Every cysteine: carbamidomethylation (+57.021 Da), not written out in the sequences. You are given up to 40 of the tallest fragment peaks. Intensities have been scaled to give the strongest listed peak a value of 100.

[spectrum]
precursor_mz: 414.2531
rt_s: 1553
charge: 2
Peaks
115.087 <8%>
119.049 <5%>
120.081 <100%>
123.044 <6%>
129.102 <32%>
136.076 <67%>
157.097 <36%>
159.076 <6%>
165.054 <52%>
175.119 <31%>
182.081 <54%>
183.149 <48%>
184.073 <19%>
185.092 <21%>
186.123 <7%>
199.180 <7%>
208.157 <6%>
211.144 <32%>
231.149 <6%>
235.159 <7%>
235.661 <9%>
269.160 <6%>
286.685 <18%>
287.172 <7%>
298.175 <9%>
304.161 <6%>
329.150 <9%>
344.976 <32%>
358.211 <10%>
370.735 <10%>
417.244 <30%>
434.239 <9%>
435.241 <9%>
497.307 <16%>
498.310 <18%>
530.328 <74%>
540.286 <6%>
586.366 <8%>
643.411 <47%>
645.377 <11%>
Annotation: [(175.119, "y(1) +R"), (530.328, "y(4) +ELL"), (643.411, "y(5) +L"), (370.735, "y(6) 2+ +P"), (185.092, "b(2) +SP"), (298.175, "b(3) +L"), (157.097, "a(2)")]
Suggested sequence: SPLELLR - 90%
Modifications: none
Chemical formula: C37H66N10O11
Precursor mass error: +0.5 ppm
Explained intensity: 25%
Bond coverage: 4 of 6
Measured neutral mass: 826.492 Da

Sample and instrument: Protease used: trypsin. The instrument was Q Exactive, and the fragmentation method was HCD.